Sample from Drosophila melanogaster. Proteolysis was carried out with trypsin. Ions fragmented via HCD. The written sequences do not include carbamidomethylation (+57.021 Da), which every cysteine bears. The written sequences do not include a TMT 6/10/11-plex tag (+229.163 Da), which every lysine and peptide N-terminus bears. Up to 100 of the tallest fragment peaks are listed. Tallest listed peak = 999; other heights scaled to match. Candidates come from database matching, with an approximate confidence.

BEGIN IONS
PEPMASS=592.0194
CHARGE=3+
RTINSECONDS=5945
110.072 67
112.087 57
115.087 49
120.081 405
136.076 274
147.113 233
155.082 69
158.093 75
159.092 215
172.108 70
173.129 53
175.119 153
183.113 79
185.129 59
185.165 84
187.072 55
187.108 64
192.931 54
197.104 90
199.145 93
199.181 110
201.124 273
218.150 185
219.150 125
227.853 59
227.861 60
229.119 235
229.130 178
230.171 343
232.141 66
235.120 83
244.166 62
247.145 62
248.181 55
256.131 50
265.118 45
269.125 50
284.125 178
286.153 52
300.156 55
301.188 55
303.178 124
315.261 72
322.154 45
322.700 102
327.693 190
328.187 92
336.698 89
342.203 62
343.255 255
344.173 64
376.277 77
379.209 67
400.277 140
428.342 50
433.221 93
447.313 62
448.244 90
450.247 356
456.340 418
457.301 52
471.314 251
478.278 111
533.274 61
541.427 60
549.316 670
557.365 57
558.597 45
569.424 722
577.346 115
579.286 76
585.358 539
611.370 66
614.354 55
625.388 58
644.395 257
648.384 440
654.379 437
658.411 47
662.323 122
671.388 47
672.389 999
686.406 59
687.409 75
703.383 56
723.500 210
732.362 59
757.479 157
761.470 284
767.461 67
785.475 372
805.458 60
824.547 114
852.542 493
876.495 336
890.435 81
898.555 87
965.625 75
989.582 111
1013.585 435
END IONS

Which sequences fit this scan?
LGANSLLDLVVFGRA (99%)

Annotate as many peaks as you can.
| m/z | ion |
|---|---|
| 672.39 | b5 |
| 549.32 | y5 |
| 585.36 | b4 |
| 648.38 | y6 |
| 654.38 | b5-H2O |
| 1013.59 | b8 |
| 120.08 | imm(F) |
| 785.48 | b6 |
| 450.25 | y4 |
| 230.17 | whole tag |
| 876.50 | y8 |
| 761.47 | y7 |
| 201.12 | internal SL |
| 644.40 | a5 |
| 343.26 | b1 |
| 471.31 | b3 |
| 229.12 | internal LD |
| 229.13 | y2-NH3 |
| 757.48 | a6 |
| 400.28 | b2 |
| 219.15 | internal VF-CO |
| 303.18 | y3 |
| 989.58 | y9 |
| 199.15 | internal VV |
| 433.22 | y4-NH3 |
| 328.19 | internal DLV |
| 898.56 | b7 |
| 183.11 | internal SL-H2O |
| 315.26 | a1 |
| 767.46 | b6-H2O |
| 247.15 | internal VF |
| 342.20 | internal LLD |
| 112.09 | imm(R-NH3) |
| 557.37 | a4 |
| 173.13 | internal SL-CO |
| 286.15 | y3-NH3 |